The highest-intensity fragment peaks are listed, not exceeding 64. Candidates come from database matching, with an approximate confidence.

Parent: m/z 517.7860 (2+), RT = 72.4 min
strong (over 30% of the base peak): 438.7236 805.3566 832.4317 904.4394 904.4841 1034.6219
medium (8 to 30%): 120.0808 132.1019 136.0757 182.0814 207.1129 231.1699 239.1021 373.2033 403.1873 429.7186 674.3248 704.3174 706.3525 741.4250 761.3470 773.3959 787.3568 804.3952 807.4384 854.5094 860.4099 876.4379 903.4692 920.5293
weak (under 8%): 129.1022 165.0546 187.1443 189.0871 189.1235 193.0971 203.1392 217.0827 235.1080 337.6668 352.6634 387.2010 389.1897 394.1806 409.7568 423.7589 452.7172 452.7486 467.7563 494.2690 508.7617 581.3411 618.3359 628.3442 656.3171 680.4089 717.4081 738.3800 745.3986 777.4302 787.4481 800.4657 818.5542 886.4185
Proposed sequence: AYNRIVDAL [near certain, 99%]
Formula: C46H75N13O14; Theoretical neutral mass: 1033.5556 Da; Error: +1.7 ppm; Intensity explained: 18%; Bonds covered: 5 of 8; Species: Homo sapiens
Peak labels:
132.10: y1
203.14: y2
800.47: y7
235.11: b2
618.34: b5
717.41: b6
832.43: b7
903.47: b8
207.11: a2
136.08: Imm-Y

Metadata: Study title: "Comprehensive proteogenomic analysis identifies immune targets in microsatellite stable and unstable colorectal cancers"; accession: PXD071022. The sample comes from Homo sapiens. The workflow contained no protease digestion step. Data were collected on Orbitrap Ascend.